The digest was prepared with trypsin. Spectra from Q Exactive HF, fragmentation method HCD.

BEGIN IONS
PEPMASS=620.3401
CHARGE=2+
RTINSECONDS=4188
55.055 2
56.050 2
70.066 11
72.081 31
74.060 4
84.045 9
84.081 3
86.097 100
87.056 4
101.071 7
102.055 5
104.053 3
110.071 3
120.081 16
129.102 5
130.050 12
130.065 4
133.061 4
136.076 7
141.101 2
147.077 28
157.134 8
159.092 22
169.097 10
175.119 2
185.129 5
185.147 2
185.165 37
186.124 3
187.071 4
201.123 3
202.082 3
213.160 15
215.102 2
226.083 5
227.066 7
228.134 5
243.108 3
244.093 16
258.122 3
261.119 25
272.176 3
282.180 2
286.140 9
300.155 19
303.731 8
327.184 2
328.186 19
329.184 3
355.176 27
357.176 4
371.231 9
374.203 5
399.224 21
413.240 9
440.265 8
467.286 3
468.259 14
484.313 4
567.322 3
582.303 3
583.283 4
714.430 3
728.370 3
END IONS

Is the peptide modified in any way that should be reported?
None to report.

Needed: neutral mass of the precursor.
The m/z less the proton mass (1.00728), all multiplied by 2, is 1238.666 Da.

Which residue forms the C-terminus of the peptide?
Glutamine (Q)

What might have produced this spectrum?
LVDALPAWLNQ
Assignment confidence: very high

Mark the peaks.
[(70.066, "Imm-P"), (72.081, "Imm-V"), (84.045, "Imm-Q-NH3"), (86.097, "Imm-L/I"), (87.056, "Imm-N"), (101.071, "Imm-Q"), (130.050, "y1-NH3"), (141.101, "internal-PA-CO"), (147.077, "y1"), (157.134, "internal-AL-CO"), (159.092, "Imm-W"), (169.097, "internal-PA"), (185.129, "internal-AL"), (185.165, "a2"), (187.071, "internal-DA"), (213.160, "b2"), (215.102, "internal-VD"), (228.134, "internal-LN"), (243.108, "y2-H2O"), (244.093, "y2-NH3"), (258.122, "internal-AW"), (261.119, "y2"), (282.180, "internal-ALP"), (286.140, "internal-VDA"), (300.155, "internal-DAL"), (328.186, "b3"), (355.176, "internal-PAW"), (357.176, "y3-NH3"), (371.231, "a4"), (374.203, "y3"), (399.224, "b4"), (468.259, "internal-LPAW"), (582.303, "internal-PAWLN"), (728.370, "y6")]

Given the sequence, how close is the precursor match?
The theoretical value, m/z 620.3402, yields a relative error of -0.2 ppm.

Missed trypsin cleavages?
No site was missed.